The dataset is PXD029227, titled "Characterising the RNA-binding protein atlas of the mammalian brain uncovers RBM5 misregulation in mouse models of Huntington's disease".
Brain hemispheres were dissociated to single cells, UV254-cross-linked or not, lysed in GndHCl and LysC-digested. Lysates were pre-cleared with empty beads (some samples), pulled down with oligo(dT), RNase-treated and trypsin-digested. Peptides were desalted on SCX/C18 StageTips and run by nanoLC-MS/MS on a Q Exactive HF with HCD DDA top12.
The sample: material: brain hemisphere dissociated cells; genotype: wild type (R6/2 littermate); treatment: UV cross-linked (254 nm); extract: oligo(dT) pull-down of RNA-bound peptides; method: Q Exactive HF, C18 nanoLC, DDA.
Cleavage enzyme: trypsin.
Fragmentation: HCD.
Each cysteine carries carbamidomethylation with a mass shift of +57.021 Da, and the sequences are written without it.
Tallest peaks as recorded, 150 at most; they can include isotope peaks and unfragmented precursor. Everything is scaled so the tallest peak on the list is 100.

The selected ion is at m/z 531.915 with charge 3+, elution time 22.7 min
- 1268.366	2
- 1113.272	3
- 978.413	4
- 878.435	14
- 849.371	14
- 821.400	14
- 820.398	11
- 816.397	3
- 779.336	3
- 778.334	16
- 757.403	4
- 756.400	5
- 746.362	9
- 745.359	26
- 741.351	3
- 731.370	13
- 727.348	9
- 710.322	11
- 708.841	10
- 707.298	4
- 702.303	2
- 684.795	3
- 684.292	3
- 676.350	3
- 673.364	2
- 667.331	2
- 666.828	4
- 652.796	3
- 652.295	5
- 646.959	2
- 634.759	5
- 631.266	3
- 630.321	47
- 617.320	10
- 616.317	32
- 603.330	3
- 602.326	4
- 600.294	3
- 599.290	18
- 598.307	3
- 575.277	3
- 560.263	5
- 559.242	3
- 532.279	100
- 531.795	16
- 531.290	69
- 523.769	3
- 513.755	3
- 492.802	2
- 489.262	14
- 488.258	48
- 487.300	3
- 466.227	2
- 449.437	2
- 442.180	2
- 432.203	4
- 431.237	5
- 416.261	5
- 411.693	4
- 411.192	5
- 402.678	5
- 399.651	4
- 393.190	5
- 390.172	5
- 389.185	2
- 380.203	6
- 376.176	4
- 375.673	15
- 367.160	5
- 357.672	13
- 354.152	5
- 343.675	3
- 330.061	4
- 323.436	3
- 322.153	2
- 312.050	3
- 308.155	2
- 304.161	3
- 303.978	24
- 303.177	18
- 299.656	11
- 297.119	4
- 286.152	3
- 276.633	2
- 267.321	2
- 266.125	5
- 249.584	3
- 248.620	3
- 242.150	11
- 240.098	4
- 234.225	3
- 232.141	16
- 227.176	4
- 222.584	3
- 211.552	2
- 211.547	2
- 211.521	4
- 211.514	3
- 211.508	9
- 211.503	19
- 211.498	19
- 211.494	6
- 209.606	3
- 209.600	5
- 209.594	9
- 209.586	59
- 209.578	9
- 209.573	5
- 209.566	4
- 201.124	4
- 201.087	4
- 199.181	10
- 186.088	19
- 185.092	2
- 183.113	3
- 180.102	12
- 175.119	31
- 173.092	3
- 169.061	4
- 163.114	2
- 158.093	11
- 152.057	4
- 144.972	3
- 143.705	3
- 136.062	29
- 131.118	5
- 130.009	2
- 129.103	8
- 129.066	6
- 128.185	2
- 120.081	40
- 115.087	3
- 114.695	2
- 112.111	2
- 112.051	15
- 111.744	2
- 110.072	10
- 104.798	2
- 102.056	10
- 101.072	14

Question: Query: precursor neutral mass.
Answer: In daltons, 1592.723, from (m/z − 1.00728) × 3.

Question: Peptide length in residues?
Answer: Length: 14 residues.

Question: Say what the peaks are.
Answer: 175.119 y1 | 232.141 y2 | 303.177 y3 | 431.237 y4 | 488.258 y5 | 616.317 y6 | 745.359 y7 | 816.397 y8 | 432.203 b3 | 560.263 b4 | 707.298 b5 | 354.152 b5 2+ | 778.334 b6 | 849.371 b7 | 978.413 b8 | 158.093 y1-NH3 | 286.152 y3-NH3 | 599.290 y6-NH3 | 727.348 y7-H2O | 101.072 immonium Q | 102.056 immonium E | 110.072 immonium H | 120.081 immonium F | 489.262 y5 isotope | 600.294 y6-NH3 isotope | 617.320 y6 isotope | 746.362 y7 isotope | 779.336 b6 isotope

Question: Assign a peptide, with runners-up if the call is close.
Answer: FFHQM[+15.9949]AAEQGQAGR
Estimated confidence: confident
Next best: none close

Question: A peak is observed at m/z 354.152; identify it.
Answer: That peak, m/z 354.152, is b5 2+: the first 5 residues (FFHQM), charge 2+.

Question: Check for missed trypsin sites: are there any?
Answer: No missed cleavages.

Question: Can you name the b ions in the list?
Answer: b3, b4, b5, b6, b7 and b8.